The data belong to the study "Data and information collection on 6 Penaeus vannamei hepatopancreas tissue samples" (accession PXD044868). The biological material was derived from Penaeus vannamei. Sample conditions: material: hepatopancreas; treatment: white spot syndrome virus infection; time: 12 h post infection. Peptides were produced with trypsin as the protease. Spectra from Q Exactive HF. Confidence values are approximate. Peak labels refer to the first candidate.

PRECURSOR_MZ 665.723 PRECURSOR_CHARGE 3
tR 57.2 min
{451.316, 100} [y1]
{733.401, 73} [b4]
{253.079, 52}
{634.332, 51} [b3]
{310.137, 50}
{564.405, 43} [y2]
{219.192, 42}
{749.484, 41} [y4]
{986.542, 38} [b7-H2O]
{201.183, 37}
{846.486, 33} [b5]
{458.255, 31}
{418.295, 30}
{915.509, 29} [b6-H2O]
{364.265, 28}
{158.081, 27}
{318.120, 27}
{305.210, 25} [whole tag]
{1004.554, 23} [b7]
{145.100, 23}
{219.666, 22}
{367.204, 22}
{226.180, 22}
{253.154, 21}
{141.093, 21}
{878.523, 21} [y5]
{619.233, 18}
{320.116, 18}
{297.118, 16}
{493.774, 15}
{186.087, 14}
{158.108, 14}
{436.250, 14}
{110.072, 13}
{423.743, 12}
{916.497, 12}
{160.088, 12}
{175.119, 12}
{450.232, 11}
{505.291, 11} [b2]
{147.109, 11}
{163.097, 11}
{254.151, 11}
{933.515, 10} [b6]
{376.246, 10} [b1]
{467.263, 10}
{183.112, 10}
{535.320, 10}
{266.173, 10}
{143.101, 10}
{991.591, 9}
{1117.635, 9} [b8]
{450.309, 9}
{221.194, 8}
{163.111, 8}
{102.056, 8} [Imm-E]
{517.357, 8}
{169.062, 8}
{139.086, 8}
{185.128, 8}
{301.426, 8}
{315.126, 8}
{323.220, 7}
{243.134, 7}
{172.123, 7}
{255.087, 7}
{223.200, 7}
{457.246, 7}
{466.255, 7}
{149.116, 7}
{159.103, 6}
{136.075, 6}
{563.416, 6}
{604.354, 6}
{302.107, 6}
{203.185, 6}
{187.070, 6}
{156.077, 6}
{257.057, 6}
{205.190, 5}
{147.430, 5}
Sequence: (itraq8)-AEEVISAIEGQIK(itraq8) [almost certain]
Mods: an iTRAQ 8-plex tag on the N-terminus and an iTRAQ 8-plex tag on K13; Monoisotopic mass: 1994.1509 Da; Bond coverage: 11 of 12; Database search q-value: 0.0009; Measured neutral mass: 1994.147 Da